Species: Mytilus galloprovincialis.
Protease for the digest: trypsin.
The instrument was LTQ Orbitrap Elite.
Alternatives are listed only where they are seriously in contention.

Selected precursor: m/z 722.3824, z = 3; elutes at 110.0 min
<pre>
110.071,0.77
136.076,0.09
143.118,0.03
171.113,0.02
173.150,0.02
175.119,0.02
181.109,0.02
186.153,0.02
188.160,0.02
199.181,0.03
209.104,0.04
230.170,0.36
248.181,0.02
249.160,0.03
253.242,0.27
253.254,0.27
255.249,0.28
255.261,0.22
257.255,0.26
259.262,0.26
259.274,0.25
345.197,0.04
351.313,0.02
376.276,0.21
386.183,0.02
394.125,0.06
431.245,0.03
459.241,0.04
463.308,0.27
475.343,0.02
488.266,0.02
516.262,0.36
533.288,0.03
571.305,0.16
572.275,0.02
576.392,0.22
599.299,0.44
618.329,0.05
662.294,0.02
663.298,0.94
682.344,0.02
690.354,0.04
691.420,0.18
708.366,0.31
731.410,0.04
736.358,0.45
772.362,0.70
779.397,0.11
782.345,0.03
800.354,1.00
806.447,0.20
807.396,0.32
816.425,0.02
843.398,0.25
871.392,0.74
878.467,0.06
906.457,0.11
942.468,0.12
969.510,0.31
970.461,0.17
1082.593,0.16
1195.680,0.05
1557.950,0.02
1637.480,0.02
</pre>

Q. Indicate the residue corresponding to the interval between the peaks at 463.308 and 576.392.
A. Measured gap 113.084 versus residue mass 113.084: a match to leucine or isoleucine (L/I).

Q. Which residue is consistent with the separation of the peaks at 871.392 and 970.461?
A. The match is valine (V): gap 99.069, residue mass 99.068.

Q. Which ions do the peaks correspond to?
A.
y1+ +K(+229.16) 376.276
y2+ +S 463.308
y3+ +L 576.392
y4+ +D 691.420
y5+ +D 806.447
y6+ +Y 969.510
y7+ +I 1082.593
y8+ +I 1195.680
b1+ +(+229.16)-D 345.197
b2+ +N 459.241
b3+ +G 516.262
b4+ +M(+15.99) 663.298
b5+ +H 800.354
b6+ +A 871.392
b7+ +V 970.461
y7-NH3++ 533.288
b4-CH4SO+ 599.299
b5-CH4SO+ 736.358
b5-H2O+ 782.345
b6-CH4SO+ 807.396
a2+ 431.245
a3+ 488.266
a5+ 772.362
a6+ 843.398
a7+ 942.468
AV-CO internal 143.118
AV internal 171.113
HA-CO internal 181.109
HA internal 209.104
YDD internal 394.125
imm(H) 110.071
imm(Y) 136.076
cleaved tag 230.170

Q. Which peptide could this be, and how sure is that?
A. (+229.16)-DNGM(+15.99)HAVIIYDDLSK(+229.16) 0.99

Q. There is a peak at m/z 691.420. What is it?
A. The identity of the m/z 691.420 peak is y4+: the last 4 residues (DLSK), charge 1+.